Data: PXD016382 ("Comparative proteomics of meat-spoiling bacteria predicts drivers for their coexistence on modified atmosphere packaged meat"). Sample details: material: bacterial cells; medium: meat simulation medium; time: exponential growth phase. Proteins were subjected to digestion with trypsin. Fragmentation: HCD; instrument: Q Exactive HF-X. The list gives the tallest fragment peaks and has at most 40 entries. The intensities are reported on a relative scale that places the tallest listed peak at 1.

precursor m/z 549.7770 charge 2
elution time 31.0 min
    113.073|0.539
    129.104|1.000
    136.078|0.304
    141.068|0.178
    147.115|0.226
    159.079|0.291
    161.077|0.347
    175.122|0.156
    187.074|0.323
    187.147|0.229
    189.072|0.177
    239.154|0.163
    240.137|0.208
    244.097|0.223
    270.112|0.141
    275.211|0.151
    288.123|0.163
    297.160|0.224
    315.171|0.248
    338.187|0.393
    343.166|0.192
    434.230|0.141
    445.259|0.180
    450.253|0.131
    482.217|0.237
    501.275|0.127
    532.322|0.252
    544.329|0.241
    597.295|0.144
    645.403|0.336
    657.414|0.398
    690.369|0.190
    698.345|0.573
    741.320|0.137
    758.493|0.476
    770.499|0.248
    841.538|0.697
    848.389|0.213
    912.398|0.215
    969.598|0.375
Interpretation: GETITYSAEK (confident)
Elemental formula: C47H75N11O19; Monoisotopic mass: 1097.5241 Da; Share of listed intensity explained: 30%; Organism: Brochothrix thermosphacta; Precursor neutral mass: 1097.539 Da; Order not shown by the fragments: G1-E2, S7-E9
Identified fragments: 147.12 -> y1 +K | 434.23 -> y4 +SAE | 597.30 -> y5 +Y | 698.35 -> y6 +T | 187.07 -> b2 +GE | 288.12 -> b3 +T | 129.10 -> y1-H2O | 270.11 -> b3-H2O | 159.08 -> a2 | 136.08 -> immonium Y
Probable second peptide in the scan: KQAILVAAQR/2 at m/z 549.35, with 175.12 -> y1 | 445.26 -> y4 | 544.33 -> y5 | 657.41 -> y6 | 770.50 -> y7 | 841.54 -> y8 | 969.60 -> y9